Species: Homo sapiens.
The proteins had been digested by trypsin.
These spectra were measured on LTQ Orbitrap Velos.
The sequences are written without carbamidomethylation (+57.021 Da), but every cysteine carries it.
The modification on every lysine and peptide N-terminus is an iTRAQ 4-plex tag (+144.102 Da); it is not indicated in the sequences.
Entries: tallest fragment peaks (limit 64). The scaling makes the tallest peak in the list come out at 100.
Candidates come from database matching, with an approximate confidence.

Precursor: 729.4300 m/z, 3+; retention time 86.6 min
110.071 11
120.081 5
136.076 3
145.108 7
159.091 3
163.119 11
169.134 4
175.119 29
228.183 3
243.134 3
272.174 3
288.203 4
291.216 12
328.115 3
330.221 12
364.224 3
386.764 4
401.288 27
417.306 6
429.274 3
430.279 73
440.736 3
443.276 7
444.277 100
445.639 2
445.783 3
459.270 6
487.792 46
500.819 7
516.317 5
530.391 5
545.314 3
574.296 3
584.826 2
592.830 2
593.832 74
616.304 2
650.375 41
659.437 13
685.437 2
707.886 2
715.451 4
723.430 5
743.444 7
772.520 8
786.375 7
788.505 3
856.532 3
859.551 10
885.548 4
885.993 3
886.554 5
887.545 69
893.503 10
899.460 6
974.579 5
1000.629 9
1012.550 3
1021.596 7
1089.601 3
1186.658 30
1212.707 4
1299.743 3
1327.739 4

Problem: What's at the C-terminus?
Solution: R (arginine).

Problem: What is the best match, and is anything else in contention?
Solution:
1) KLELDIPDDAKDLIR 99%

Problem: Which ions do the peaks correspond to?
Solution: 145.11 (intact tag) | 175.12 (y1) | 243.13 (internal-LE) | 288.20 (y2) | 328.12 (internal-PDD) | 330.22 (b3²⁺) | 386.76 (b4²⁺) | 401.29 (y3) | 417.31 (b1) | 430.28 (y6²⁺) | 444.28 (b5²⁺) | 459.27 (internal-DAK) | 487.79 (y7²⁺) | 500.82 (b6²⁺) | 516.32 (y4) | 530.39 (b2) | 574.30 (internal-DDAK) | 584.83 (y9-H2O²⁺) | 593.83 (y9²⁺) | 650.38 (y10²⁺) | 659.44 (b3) | 707.89 (y11²⁺) | 723.43 (p-H2O³⁺) | 772.52 (b4) | 786.38 (internal-PDDAKD) | 788.51 (y5) | 859.55 (y6) | 887.55 (b5) | 893.50 (b12²⁺) | 974.58 (y7) | 1000.63 (b6) | 1089.60 (y8) | 1186.66 (y9) | 1212.71 (b8) | 1299.74 (y10) | 1327.74 (b9)

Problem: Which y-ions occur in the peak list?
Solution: y1, y2, y3, y4, y5, y6, y7, y8, y9, y10 and y11.

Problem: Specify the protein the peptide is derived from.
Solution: Disks large-associated protein 5 (DLGAP5, Q15398), residues 454 to 468.

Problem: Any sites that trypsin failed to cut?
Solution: 2 missed: after K1 and K11.